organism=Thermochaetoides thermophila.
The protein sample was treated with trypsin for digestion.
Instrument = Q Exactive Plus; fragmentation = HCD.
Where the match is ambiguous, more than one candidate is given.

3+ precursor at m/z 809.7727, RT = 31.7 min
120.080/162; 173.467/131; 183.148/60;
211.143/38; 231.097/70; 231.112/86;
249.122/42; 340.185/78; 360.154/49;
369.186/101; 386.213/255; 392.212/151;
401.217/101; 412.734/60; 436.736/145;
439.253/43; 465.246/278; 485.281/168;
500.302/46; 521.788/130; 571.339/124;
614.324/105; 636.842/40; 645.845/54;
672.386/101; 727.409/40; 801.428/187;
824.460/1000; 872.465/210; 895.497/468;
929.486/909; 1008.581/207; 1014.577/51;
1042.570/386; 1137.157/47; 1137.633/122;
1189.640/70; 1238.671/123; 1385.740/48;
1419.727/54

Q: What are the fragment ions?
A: y4 386.213 | y5 +V 485.281 | y6 +E 614.324 | y7 +I 727.409 | y8 +P 824.460 | y8(2+) 412.734 | y9 +A 895.497 | y10 +I 1008.581 | y11 +E 1137.633 | y12 +T 1238.671 | y13 +F 1385.740 | b3 +[TMT6plex]-AQA 500.302 | b4 +A 571.339 | b5 +T 672.386 | b6 +E 801.428 | b7 +A 872.465 | b8 +G 929.486 | b9 +L 1042.570 | b10 +F 1189.640 | b12 +TE 1419.727 | y4-NH3 369.186 | a9 1014.577 | int PI-CO 183.148 | int PI 211.143 | int TE 231.097 | int FT-H2O 231.112 | int FT 249.122 | int PIE 340.185 | int PIEV 439.253 | immonium F 120.080

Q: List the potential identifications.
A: [TMT6plex]-AQAATEAGLFTEIAPIEVPGGR (near certain, 99%)

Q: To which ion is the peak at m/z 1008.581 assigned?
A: At m/z 1008.581 the ion is y10, which denotes the last 10 residues (IAPIEVPGGR), charge 1+.

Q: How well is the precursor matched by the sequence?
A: The theoretical m/z is 809.7742, which gives an error of -1.9 ppm.

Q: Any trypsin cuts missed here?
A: No missed cleavages.